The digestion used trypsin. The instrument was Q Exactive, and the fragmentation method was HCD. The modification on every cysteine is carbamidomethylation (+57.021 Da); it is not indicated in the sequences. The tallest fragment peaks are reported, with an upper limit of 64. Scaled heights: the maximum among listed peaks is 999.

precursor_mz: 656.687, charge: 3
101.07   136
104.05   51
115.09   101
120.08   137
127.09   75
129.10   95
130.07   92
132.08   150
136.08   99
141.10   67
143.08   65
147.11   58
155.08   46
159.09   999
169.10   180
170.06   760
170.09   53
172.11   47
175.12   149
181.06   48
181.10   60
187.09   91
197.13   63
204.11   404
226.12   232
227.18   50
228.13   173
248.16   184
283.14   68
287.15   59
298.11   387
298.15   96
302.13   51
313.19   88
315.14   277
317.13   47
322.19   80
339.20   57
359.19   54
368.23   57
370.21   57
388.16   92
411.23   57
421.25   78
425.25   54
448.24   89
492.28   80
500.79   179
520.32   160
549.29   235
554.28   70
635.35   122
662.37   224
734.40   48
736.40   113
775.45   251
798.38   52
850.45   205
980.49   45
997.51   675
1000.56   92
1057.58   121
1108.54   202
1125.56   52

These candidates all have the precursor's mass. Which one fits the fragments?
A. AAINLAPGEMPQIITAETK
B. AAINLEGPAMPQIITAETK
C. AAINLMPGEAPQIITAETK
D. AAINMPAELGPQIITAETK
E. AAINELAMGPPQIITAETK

Pick D, AAINMPAELGPQIITAETK.

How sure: 99%
Matched peaks:
m/z 147.11: y1
m/z 248.16: y2
m/z 448.24: y4
m/z 549.29: y5
m/z 662.37: y6
m/z 775.45: y7
m/z 1000.56: y9
m/z 500.79: y9++
m/z 1057.58: y10
m/z 734.40: y14++
m/z 143.08: b2
m/z 370.21: b4
m/z 798.38: b8
m/z 129.10: y1-H2O
m/z 359.19: y3-H2O
m/z 492.28: y9-NH3++
m/z 115.09: a2
m/z 283.14: internal GPQ
m/z 302.13: internal TAE
m/z 339.20: internal PQI
m/z 411.23: internal PAEL
m/z 101.07: imm Q
m/z 104.05: imm M
Probably co-isolated: WQFNTDVVFR, 2+, precursor 656.33. Ions: y1 175.12, b2 315.14, y2 322.19, y3 421.25, y4 520.32, y5 635.35, y6 736.40, y8 997.51